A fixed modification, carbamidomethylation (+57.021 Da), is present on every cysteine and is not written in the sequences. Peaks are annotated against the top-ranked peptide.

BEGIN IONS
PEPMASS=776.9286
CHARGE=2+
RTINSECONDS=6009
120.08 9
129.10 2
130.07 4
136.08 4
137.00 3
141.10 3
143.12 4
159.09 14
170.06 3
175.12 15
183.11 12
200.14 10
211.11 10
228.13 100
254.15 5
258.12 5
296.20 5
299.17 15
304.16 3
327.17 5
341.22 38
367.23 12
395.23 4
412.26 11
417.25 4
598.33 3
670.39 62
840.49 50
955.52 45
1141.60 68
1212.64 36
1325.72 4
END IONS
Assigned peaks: y1 (175.12) | y2 (304.16) | y3 (417.25) | y6 (670.39) | y8 (840.49) | y9 (955.52) | y10 (1141.60) | y11 (1212.64) | y12 (1325.72) | b2 (228.13) | b3 (341.22) | b4 (412.26) | b5 (598.33) | b2-NH3 (211.11) | b4-NH3 (395.23) | a2 (200.14) | PGV internal (254.15) | AW internal (258.12) | NLA internal (299.17) | LPGV internal (367.23) | W immonium (159.09)
Interpretation: LNLAWDGLPGVLER, near certain, 99%
Monoisotopic mass: 1551.8409 Da | Error: +1.1 ppm | Intensity explained: 91% | Bonds covered: 9 of 13 | Residues whose order the peaks leave open: L1-N2, G7-L8, P9-V11

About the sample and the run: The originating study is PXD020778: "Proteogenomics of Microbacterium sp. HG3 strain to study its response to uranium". Origin (species): Microbacterium sp. Recorded for this sample: strain: HG3. The protein sample was treated with trypsin for digestion. The instrument was Q Exactive HF.